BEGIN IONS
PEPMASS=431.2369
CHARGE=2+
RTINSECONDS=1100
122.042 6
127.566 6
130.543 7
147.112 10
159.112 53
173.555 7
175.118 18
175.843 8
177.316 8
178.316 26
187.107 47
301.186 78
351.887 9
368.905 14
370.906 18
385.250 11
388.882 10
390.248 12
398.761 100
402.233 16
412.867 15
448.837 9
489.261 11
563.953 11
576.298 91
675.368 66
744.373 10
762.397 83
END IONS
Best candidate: VSVSSTPGK [almost certain]
Formula: C36H64N10O14 | Theoretical neutral mass: 860.4603 Da | Precursor error: -1.3 ppm | Matched intensity: 60%
Peak identities: y6 576.298 | y8 762.397 | y3 301.186 | y7 675.368 | a2 159.112 | b2 187.107 | y4 402.233 | y5 489.261 | y1 147.112

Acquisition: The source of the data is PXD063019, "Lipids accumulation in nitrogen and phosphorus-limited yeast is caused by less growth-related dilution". The study's record names Yarrowia lipolytica and Rhodotorula toruloides. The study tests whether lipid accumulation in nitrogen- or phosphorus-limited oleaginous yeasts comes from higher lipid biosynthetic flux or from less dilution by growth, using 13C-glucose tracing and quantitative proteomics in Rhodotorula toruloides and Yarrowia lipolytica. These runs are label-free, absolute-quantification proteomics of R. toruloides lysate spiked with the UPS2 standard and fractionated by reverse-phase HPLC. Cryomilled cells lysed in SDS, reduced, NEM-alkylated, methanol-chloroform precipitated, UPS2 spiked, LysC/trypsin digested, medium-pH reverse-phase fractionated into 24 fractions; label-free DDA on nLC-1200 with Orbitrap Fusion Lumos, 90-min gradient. Sample conditions: strain: IFO0880; material: cells; method: label-free data-dependent acquisition, Orbitrap Fusion Lumos. Proteolytic enzyme: trypsin. The peptide ions were fragmented by HCD.